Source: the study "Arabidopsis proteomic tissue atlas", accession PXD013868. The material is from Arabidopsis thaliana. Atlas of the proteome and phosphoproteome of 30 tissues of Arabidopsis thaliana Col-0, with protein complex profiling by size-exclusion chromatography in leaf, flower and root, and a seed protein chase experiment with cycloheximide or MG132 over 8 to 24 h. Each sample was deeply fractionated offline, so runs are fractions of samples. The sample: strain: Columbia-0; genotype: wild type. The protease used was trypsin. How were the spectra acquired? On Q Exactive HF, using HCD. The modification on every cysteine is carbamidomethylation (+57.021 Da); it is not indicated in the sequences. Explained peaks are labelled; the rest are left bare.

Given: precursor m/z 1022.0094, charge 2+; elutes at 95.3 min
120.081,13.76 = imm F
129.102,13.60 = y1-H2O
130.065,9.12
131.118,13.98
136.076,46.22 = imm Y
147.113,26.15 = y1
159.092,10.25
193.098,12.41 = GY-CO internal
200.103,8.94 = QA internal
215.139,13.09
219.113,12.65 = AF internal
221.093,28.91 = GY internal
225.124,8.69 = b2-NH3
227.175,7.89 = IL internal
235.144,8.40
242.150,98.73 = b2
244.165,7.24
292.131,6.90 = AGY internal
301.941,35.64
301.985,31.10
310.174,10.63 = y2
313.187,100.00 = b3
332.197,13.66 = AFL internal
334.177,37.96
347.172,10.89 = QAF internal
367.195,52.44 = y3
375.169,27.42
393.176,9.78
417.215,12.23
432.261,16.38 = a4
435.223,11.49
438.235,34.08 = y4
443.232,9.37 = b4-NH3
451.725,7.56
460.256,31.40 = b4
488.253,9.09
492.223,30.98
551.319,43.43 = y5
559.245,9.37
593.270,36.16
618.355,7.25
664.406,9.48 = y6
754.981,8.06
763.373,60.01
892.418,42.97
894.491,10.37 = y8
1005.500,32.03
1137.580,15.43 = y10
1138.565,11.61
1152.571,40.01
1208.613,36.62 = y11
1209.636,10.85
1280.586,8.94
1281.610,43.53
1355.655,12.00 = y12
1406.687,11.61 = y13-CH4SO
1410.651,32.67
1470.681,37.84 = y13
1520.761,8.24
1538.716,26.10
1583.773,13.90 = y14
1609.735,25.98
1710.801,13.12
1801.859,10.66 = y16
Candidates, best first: {"LQAFLDM[Oxidation]ANETEILAGYK": "near certain, 99%"}
Mass error: +0.6 ppm; Explained intensity: 52%